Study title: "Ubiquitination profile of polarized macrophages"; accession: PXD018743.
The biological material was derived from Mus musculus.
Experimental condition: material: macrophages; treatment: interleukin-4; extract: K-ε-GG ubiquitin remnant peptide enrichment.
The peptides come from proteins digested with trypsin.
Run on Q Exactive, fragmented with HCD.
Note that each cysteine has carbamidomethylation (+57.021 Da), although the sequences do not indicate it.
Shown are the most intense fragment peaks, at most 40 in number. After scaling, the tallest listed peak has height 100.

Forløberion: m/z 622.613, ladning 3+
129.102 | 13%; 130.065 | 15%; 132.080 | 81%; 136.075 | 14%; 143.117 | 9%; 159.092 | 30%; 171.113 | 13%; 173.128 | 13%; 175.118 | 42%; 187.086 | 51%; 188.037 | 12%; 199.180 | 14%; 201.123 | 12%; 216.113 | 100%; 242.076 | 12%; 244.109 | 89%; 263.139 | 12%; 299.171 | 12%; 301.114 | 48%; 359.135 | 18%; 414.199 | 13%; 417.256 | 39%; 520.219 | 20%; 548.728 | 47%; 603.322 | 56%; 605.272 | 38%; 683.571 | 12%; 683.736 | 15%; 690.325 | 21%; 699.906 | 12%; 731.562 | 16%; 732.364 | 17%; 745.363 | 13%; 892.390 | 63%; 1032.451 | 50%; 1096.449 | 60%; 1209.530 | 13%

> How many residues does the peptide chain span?
15 amino acid residues.

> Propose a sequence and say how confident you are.
- GWDQGLLGM(+15.99)CEGEK(+114.04)R (prob. 0.99)

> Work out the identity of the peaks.
y1 +R = 175.118 | y2 +K(+114.04) = 417.256 | y4 +GE = 603.322 | y5 +E = 732.364 | y6 +C = 892.390 | y7++ +M(+15.99) = 520.219 | y8 +G = 1096.449 | y8++ = 548.728 | y9 +L = 1209.530 | y9++ = 605.272 | y11++ +GL = 690.325 | b2 +GW = 244.109 | b3 +D = 359.135 | y8-CH4SO = 1032.451 | a2 = 216.113 | int GL-CO = 143.117 | int GL = 171.113 | int QGL = 299.171 | int DQG = 301.114 | int DQGL = 414.199 | W immonium = 159.092

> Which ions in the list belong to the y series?
y1, y2, y4, y5, y6, y7, y8, y9 and y11.